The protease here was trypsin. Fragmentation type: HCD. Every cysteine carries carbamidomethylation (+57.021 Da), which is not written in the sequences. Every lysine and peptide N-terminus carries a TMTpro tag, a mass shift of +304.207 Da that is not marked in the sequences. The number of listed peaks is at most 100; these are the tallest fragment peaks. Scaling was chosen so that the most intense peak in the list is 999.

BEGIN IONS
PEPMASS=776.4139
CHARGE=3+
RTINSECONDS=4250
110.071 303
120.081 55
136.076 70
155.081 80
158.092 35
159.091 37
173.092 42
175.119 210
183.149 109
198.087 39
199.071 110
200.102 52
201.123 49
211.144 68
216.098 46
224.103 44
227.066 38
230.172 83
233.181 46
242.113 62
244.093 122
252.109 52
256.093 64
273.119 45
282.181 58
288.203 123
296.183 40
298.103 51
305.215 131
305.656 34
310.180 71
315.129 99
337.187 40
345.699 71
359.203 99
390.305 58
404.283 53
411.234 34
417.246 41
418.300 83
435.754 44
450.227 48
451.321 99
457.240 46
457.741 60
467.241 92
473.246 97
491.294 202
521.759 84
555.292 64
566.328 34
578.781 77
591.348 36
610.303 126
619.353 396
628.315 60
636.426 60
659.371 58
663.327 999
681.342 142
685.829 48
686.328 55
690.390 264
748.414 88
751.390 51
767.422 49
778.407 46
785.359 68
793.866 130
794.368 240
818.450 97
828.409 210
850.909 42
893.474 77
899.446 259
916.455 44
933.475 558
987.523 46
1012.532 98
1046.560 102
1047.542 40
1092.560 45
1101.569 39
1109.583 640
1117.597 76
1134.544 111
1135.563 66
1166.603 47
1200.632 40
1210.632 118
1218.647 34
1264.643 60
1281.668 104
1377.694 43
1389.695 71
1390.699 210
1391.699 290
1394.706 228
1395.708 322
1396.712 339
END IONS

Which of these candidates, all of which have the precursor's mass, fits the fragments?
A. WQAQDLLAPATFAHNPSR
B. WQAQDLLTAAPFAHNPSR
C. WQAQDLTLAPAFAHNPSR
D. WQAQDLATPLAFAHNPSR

D, that is, WQAQDLATPLAFAHNPSR. b and y ions matched: 14 for A, 14 for B, 16 for C and 22 for D.

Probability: 99%
Ion assignments: imm H at 110.07; imm F at 120.08; internal-AT-H2O at 155.08; y1-NH3 at 158.09; imm W at 159.09; internal-AT at 173.09; y1 at 175.12; internal-PL-CO at 183.15; internal-QA at 200.10; internal-PL at 211.14; internal-QD-CO at 216.10; internal-QD at 244.09; internal-HN at 252.11; internal-PLA at 282.18; intact tag at 305.22; y5++ at 305.66; internal-AQD at 315.13; y3 at 359.20; y8++ at 450.23; y4 at 473.25; b1 at 491.29; y10++ at 555.29; y5 at 610.30; b2 at 619.35; y6-H2O at 663.33; y6 at 681.34; b3 at 690.39; b4 at 818.45; y7 at 828.41; y8 at 899.45; b5-NH3 at 916.46; b5 at 933.48; y9 at 1012.53; b6 at 1046.56; y10-NH3 at 1092.56; y10 at 1109.58; b7 at 1117.60; b8-H2O at 1200.63; y11 at 1210.63; b8 at 1218.65; y12-NH3 at 1264.64; y12 at 1281.67
Probably mixed in: ISMQELEELR, charge 2, m/z 776.42; its peaks: y2 at 288.20; y3 at 417.25; y5 at 659.37; b5 at 893.47; y9 at 1134.54